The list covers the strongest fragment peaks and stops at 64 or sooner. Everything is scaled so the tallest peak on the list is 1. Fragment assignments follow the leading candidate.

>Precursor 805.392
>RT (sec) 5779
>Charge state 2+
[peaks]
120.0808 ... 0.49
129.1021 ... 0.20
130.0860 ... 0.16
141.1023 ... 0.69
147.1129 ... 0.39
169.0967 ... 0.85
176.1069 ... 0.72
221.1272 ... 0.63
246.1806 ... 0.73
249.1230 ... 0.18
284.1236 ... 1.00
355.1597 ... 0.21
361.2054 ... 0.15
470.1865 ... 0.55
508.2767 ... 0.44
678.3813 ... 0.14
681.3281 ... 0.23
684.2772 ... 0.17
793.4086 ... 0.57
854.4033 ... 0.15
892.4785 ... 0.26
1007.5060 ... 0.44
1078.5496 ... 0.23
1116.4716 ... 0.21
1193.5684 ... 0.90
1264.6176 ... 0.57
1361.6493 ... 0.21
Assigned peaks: 147.1129 y1; 246.1806 y2; 361.2054 y3; 508.2767 y4; 678.3813 y6; 793.4086 y7; 892.4785 y8; 1007.5060 y9; 1078.5496 y10; 1193.5684 y11; 1264.6176 y12; 1361.6493 y13; 681.3281 y13 2+; 249.1230 b2; 129.1021 y1-H2O; 130.0860 y1-NH3; 221.1272 a2; 141.1023 PA-CO internal; 169.0967 PA internal; 284.1236 PAD internal; 355.1597 PADA internal; 470.1865 PADAD internal; 120.0808 imm(F)
Hits:
* FTPADADVDAVFDVK | 0.99
PTMs: none | Chemical formula: C73H108N16O25 | Monoisotopic mass: 1608.7672 Da | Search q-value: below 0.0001 | Observed mass: 1608.769 Da

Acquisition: Derived from Microbacterium sp. Protease for the digest: trypsin. Instrument = Q Exactive HF.